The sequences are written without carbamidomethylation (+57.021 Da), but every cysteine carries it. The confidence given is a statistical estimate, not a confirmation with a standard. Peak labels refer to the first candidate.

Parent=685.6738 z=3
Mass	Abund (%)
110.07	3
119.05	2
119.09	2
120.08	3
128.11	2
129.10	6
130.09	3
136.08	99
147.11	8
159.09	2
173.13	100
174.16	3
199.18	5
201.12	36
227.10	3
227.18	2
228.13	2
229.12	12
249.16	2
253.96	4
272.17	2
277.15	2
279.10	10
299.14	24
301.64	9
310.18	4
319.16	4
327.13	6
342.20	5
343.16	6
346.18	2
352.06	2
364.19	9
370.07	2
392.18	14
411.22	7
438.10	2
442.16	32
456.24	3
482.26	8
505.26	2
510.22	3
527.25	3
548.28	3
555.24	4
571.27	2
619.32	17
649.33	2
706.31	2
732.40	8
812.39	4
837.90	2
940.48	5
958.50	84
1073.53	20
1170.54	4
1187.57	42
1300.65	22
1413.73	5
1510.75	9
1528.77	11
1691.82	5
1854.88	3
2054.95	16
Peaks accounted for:
- imm(H), 110.07
- y1-H2O, 129.10
- y1-NH3, 130.09
- imm(Y), 136.08
- y1, 147.11
- a2, 173.13
- int(LL-CO), 199.18
- b2, 201.12
- int(PE), 227.10
- int(LL), 227.18
- int(LN), 228.13
- int(DL), 229.12
- int(LY-CO), 249.16
- int(LY), 277.15
- int(YD), 279.10
- int(YY-CO), 299.14
- y2, 310.18
- int(YY), 327.13
- int(DLL), 342.20
- int(LND), 343.16
- b3-H2O, 346.18
- b3, 364.19
- int(YDL), 392.18
- y3, 411.22
- int(YYD), 442.16
- int(DLLN), 456.24
- y4, 482.26
- int(YDLL), 505.26
- b4, 527.25
- int(PELHA), 548.28
- int(LYYD), 555.24
- y5, 619.32
- int(PELHAT), 649.33
- y6, 732.40
- y14-NH3++, 837.90
- y8-H2O, 940.48
- y8, 958.50
- y9, 1073.53
- y10-NH3, 1170.54
- y10, 1187.57
- y11, 1300.65
- y12, 1413.73
- y13-H2O, 1510.75
- y13, 1528.77
- y14, 1691.82
- y15, 1854.88
Top candidate: SLYYDLLNDPELHATYK
ID confidence: 99%
Also possible: none found
Elemental formula: C95H139N21O30; Error: -0.0 ppm; Share of listed intensity explained: 91%; Cleavages seen: 14 of 16; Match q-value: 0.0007; From protein: MGC82984 protein (serpinf1.L, Q6GN71); Location: 97-113; Species: Xenopus laevis; Order not shown by the fragments: S1-L2, P10-E11

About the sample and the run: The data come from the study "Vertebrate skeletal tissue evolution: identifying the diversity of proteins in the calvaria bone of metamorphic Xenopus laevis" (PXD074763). The specimen is from Xenopus laevis. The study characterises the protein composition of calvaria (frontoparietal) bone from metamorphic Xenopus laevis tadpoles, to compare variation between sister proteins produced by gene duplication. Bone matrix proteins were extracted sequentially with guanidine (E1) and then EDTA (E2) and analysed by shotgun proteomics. The sample: material: calvaria bone (frontoparietal); time: stage NF60 (metamorphic tadpole). The protein sample was treated with trypsin for digestion. The peptides were measured on Q Exactive HF-X. The peak lists were processed by MaxQuant, which moves fragments of known charge to their 1+ m/z.